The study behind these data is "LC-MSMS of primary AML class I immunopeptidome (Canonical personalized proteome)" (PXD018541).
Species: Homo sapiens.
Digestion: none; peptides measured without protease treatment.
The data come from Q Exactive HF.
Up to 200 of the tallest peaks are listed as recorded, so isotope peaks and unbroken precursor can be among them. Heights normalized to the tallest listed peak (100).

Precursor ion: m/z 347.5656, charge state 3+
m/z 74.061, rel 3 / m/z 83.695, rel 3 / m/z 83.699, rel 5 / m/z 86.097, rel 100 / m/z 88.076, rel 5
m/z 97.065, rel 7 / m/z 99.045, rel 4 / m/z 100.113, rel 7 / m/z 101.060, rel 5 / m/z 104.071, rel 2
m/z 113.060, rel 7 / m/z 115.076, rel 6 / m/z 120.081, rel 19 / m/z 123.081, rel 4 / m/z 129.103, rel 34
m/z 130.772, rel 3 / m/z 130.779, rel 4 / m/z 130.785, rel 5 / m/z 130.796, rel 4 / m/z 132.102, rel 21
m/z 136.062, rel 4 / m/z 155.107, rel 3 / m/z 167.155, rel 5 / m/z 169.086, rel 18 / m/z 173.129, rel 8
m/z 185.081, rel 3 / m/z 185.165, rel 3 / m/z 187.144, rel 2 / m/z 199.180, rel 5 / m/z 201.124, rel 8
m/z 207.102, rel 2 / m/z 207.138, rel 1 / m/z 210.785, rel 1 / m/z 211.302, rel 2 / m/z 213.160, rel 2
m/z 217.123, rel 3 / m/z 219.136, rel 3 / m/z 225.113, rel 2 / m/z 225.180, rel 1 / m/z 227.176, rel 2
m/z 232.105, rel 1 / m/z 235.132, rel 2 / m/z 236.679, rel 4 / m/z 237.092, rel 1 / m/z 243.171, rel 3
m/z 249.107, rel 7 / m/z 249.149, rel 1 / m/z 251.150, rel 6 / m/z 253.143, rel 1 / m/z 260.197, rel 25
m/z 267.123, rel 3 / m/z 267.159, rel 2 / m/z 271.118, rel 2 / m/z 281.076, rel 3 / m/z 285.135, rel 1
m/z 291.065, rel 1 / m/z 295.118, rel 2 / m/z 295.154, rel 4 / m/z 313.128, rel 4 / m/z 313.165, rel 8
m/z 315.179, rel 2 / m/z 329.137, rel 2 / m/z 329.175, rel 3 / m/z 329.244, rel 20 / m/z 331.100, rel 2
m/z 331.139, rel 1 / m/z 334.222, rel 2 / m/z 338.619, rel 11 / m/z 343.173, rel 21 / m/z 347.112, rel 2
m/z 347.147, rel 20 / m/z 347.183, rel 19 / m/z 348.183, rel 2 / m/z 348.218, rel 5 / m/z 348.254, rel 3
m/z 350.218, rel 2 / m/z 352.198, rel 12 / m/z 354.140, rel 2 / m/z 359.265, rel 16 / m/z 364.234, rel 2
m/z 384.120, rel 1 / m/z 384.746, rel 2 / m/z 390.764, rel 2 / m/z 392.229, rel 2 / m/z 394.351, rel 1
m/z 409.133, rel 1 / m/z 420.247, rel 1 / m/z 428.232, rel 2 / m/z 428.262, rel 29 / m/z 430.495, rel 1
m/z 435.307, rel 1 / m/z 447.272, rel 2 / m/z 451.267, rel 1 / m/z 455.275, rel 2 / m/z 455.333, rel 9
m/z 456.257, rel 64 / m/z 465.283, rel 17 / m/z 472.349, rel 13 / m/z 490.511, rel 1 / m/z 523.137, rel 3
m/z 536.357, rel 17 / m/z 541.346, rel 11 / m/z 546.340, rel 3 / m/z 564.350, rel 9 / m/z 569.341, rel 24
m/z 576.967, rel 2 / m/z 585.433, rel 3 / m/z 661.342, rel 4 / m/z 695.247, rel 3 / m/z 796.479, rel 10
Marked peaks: 132.102: y1+ +L, 260.197: y2+ +K, 359.265: y3+ +V, 472.349: y4+ +I, 236.679: y4++, 585.433: y5+ +L, 343.173: b3+ +REG, 456.257: b4+ +L, 569.341: b5+ +L, 243.171: y2-NH3+, 315.179: a3+, 428.262: a4+, 541.346: a5+, 86.097: immonium L/I
Likeliest peptide: REGLLIVKL (near certain)
Formula: C48H89N13O12 | Monoisotopic mass: 1039.6754 Da | Precursor error: -0.4 ppm | Share of listed intensity explained: 42% | Cleavages seen: 6 of 8 | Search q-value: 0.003 | Taxon: Homo sapiens | Residues whose order the peaks leave open: R1-G3